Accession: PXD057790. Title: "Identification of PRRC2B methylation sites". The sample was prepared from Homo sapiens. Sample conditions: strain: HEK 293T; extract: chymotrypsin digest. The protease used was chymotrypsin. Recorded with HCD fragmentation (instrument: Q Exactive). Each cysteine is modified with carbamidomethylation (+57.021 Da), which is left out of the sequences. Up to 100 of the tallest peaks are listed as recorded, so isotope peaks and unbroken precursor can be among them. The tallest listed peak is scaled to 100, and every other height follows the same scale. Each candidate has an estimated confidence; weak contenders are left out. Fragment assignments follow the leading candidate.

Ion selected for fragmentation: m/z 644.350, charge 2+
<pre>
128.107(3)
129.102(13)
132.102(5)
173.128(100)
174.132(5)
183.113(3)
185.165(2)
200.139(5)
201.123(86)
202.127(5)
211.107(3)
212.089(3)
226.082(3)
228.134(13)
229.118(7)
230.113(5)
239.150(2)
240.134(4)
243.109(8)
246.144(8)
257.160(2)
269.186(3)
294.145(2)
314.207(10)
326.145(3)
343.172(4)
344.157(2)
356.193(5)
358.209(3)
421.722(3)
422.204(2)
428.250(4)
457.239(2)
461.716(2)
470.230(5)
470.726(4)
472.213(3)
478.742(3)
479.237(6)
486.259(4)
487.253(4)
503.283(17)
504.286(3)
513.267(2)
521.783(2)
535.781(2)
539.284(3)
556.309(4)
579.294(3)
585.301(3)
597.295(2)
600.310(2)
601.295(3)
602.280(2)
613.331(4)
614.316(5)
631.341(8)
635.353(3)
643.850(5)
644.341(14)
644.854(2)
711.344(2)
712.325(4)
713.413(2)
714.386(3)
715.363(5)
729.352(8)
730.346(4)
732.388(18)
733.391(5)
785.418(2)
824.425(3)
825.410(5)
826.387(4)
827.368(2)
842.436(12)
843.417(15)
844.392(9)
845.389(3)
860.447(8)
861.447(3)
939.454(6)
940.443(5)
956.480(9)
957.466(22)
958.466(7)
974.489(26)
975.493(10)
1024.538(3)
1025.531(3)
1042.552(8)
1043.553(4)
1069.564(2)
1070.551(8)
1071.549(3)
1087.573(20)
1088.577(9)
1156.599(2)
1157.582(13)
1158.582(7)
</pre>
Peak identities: y1 +L (132.102), y2 +N (246.144), y4 +KE (503.283), y5 +Q (631.341), y6 +T (732.388), y7 +Q (860.447), y8 +N (974.489), y9 +I (1087.573), b2 +TV (201.123), b3 +I (314.207), b4 +N (428.250), b5 +Q (556.309), b7 +TQ (785.418), b9 +KE (1042.552), b9++ (521.783), b10 +N (1156.599), y2-H2O (228.134), y2-NH3 (229.118), y4-NH3 (486.259), y5-H2O (613.331), y5-NH3 (614.316), y6-NH3 (715.363), y7-H2O (842.436), y7-NH3 (843.417), y7-H2O++ (421.722), y8-H2O (956.480), y8-NH3 (957.466), y8-H2O++ (478.742), y8-NH3++ (479.237), y9-H2O (1069.564), y9-NH3 (1070.551), y9-NH3++ (535.781), b2-H2O (183.113), b5-NH3 (539.284), b9-H2O (1024.538), b9-NH3 (1025.531), b9-NH3++ (513.267), a2 (173.128), int QT (230.113), int NQ (243.109), int QK (257.160), int NQT-H2O (326.145), int NQT (344.157), int INQ (356.193), int TQK (358.209), int INQT (457.239), int NQTQ (472.213), int TQKE (487.253), a2 13C (174.132), b2 13C (202.127), y4 13C (504.286), y6 13C (733.391), y7 13C (861.447), y8-NH3 13C (958.466), y8 13C (975.493), b9 13C (1043.553), y9-NH3 13C (1071.549), y9 13C (1088.577)
Best match: TVINQTQKENL
Est. probability: 99%
Close rivals: none close
Mods: none
Formula: C54H94N16O20
Calculated mass: 1286.6830 Da
Backbone bonds with an ion: 8 of 10
Protein: Large ribosomal subunit protein uL29 (RPL35, P42766)
Protein positions: 59-69
Organism: Homo sapiens
Order not shown by the fragments: T1-V2, K8-E9